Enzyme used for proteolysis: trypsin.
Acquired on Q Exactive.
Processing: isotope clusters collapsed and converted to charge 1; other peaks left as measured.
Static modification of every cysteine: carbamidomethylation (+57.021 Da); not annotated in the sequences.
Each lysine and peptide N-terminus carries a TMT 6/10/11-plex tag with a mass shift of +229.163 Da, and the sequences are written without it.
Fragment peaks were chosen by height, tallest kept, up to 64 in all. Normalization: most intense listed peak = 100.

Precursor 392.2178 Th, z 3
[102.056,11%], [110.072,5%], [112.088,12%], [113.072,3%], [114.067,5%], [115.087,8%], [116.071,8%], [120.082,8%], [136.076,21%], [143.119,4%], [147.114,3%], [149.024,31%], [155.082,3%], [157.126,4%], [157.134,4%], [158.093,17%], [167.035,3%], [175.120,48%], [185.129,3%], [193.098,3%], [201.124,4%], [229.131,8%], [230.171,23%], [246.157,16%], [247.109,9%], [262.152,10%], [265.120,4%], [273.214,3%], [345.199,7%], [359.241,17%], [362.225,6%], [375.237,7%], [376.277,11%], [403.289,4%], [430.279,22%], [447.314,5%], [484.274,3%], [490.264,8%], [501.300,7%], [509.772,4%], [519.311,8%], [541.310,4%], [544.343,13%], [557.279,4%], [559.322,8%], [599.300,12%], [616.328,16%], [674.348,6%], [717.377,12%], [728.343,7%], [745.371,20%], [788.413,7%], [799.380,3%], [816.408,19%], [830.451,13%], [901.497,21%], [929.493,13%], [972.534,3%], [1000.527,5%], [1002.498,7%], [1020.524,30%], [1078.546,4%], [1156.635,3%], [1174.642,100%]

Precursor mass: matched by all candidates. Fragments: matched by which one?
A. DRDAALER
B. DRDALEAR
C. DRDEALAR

DRDEALAR, candidate C.

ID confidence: secure
Peak identities: y1 175.120; y2 246.157; y3 359.241; y4 430.279; y5 559.322; y6 674.348; y7 830.451; b1 345.199; b2 501.300; b3 616.328; b4 745.371; b5 816.408; b6 929.493; b7 1000.527; y1-NH3 158.093; y2-NH3 229.131; y5-H2O 541.310; b2-NH3 484.274; b3-NH3 599.300; b4-NH3 728.343; b5-NH3 799.380; a4 717.377; a5 788.413; a6 901.497; a7 972.534; precursor 1174.642; Imm-E 102.056; Imm-R-NH3 112.088; cleaved tag 230.171